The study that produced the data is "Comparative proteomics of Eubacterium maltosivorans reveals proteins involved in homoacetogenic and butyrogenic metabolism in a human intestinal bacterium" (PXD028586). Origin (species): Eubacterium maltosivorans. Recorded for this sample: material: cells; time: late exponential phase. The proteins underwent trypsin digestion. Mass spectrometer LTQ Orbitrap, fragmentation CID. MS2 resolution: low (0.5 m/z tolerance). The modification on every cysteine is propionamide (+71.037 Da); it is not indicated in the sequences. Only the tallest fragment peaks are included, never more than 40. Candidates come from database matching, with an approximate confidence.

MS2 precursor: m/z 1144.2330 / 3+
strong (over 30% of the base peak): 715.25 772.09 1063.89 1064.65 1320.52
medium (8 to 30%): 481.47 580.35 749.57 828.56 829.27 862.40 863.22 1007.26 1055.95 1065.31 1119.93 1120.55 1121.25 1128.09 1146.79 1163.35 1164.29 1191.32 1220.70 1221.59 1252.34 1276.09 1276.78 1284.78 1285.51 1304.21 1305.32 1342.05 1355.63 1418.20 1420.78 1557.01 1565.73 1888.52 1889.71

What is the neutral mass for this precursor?
3429.677 Da, obtained as 3 × (m/z − 1.00728).

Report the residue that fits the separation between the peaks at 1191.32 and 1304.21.
Measured gap 112.89 versus residue mass 113.08: a match to leucine or isoleucine (L/I).

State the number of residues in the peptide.
Residues: 31.

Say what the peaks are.
862.40 (y7), 481.47 (y8^2+), 580.35 (y10^2+), 715.25 (y13^2+), 772.09 (y14^2+), 828.56 (y15^2+), 1007.26 (y18^2+), 1063.89 (y19^2+), 1120.55 (y20^2+), 1220.70 (y22^2+), 1320.52 (y24^2+), 1355.63 (y25^2+), 1191.32 (b11), 1304.21 (b12), 1888.52 (b17), 1285.51 (b24^2+), 1342.05 (b25^2+), 1565.73 (b28^2+), 1163.35 (a11), 1557.01 (b28-H2O^2+ or b28-NH3^2+), 1305.32 (b12 isotope), 1889.71 (b17 isotope)

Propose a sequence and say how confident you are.
VFESEEAAQEAINNDQINPGDVVVIRYEGPK [confident]